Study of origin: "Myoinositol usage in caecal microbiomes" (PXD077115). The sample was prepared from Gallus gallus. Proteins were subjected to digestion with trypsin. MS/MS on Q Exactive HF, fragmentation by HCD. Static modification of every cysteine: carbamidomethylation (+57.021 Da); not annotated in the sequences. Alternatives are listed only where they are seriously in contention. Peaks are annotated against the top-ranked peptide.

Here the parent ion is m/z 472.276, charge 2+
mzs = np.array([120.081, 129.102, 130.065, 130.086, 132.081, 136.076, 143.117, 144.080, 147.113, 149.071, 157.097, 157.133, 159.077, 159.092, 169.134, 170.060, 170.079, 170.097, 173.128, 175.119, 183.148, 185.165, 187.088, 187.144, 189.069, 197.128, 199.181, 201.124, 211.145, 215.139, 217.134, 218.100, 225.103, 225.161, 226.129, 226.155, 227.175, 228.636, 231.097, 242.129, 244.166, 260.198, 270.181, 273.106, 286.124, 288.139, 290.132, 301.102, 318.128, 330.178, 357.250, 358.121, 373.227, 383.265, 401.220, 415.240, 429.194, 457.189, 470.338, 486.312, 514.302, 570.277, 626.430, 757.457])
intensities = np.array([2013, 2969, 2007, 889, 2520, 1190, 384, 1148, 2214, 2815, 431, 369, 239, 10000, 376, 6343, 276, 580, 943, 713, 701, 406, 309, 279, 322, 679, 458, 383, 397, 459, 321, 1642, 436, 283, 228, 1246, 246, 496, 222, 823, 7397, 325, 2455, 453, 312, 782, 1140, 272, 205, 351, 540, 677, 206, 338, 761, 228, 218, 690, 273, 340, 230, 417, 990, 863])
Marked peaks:
| m/z | ion |
|---|---|
| 147.113 | y1 +K |
| 244.166 | y2 +P |
| 357.250 | y3 +L |
| 470.338 | y4 +L |
| 626.430 | y6 +GV |
| 757.457 | y7 +M |
| 318.128 | b2 +WM |
| 129.102 | y1-H2O |
| 130.086 | y1-NH3 |
| 226.155 | y2-H2O |
| 290.132 | a2 |
| 270.181 | GVL internal |
| 288.139 | MGV internal |
| 383.265 | GVLL internal |
| 401.220 | MGVL internal |
| 159.092 | Imm-W |
Proposed peptide: WMGVLLPK (0.99)
Mods: none; Calculated mass: 942.5361 Da; Intensity explained: 48%; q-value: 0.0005; Residues whose order the peaks leave open: G3-V4